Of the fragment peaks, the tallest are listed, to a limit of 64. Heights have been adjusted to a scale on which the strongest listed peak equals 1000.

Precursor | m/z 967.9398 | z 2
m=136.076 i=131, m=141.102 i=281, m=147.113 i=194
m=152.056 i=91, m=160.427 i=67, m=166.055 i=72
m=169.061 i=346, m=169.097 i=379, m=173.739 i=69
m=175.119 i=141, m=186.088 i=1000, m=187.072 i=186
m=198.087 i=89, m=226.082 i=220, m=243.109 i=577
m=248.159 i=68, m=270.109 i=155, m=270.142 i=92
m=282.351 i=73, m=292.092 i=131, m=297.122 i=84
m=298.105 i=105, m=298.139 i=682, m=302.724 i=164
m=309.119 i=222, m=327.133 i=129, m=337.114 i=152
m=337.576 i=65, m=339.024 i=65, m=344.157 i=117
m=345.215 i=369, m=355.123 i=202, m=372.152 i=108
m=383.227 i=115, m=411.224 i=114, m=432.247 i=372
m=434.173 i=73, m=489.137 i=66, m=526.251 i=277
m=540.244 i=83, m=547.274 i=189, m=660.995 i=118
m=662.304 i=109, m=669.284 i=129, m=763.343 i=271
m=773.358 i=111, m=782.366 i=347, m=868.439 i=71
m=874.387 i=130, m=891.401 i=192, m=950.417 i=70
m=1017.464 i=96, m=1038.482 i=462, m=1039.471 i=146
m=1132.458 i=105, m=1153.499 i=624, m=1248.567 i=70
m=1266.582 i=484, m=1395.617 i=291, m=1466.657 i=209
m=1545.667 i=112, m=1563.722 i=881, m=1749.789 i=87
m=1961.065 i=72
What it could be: {"GQGEPAEIDFQTDDSPTK": 0.99}
Modified residues: none | Chemical formula: C81H123N21O34 | Calculated monoisotopic mass: 1933.8541 Da | Mass error: +5.6 ppm | Share of listed intensity explained: 76% | Organism: Caenorhabditis elegans | Neutral mass: 1933.865 Da
Fragment assignments: 147.113 y1, 248.159 y2, 345.215 y3, 432.247 y4, 547.274 y5, 662.304 y6, 763.343 y7, 891.401 y8, 1038.482 y9, 1153.499 y10, 1266.582 y11, 1395.617 y12, 1466.657 y13, 1563.722 y14, 1749.789 y16, 186.088 b2, 243.109 b3, 372.152 b4, 540.244 b6, 669.284 b7, 782.366 b8, 874.387 y8-NH3, 1248.567 y11-H2O, 773.358 y14-H2O^2, 169.061 b2-NH3, 226.082 b3-NH3, 355.123 b4-NH3, 344.157 a4, 141.102 int(PA-CO), 169.097 int(PA), 187.072 int(GE), 298.139 int(EPA), 411.224 int(PAEI), 526.251 int(PAEID)

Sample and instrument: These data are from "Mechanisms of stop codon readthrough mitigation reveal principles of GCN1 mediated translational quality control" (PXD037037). The study covers Caenorhabditis elegans and Homo sapiens. The proteins underwent trypsin digestion. Tandem mass spectra were obtained on Q Exactive HF by means of HCD fragmentation.